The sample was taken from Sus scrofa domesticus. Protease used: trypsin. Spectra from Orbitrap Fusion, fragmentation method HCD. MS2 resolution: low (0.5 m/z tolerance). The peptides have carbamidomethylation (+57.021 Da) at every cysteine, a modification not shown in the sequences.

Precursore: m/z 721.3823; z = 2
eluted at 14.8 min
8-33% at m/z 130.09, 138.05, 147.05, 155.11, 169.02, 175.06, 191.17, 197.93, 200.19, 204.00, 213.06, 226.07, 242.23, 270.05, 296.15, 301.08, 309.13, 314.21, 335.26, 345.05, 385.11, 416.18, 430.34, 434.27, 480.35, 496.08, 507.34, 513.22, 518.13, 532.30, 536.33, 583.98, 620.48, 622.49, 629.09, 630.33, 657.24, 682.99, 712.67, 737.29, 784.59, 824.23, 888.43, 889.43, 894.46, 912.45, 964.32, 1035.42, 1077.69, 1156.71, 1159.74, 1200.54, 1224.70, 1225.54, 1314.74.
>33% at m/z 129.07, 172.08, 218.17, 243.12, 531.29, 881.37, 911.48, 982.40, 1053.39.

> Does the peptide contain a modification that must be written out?
No, there is none to report.

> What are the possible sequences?
KGPATVEEVPSEAK
Assignment confidence: 99%

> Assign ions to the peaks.
mz,ion
147.05,y1
218.17,y2
434.27,y4
531.29,y5
630.33,y6
888.43,y8
629.09,y12^2+
657.24,y13^2+
911.48,b9
1224.70,b12
129.07,y1-H2O
200.19,y2-H2O
416.18,y4-H2O
513.22,y5-H2O
169.02,b2-NH3
536.33,b6-H2O
894.46,b9-NH3
712.67,p-H2O^2+
532.30,y5 M+1
889.43,y8 M+1
912.45,b9 M+1

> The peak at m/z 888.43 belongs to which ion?
The annotation at m/z 888.43 is y8, which stands for the last 8 residues (EEVPSEAK), charge 1+.

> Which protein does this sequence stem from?
GIPC PDZ domain containing family member 2 (GIPC2, A0A4X1UTB4), residues 230 to 243 (not unique: other genes encoding it, 1).

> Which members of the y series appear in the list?
y1, y2, y4, y5, y6, y8, y12 and y13.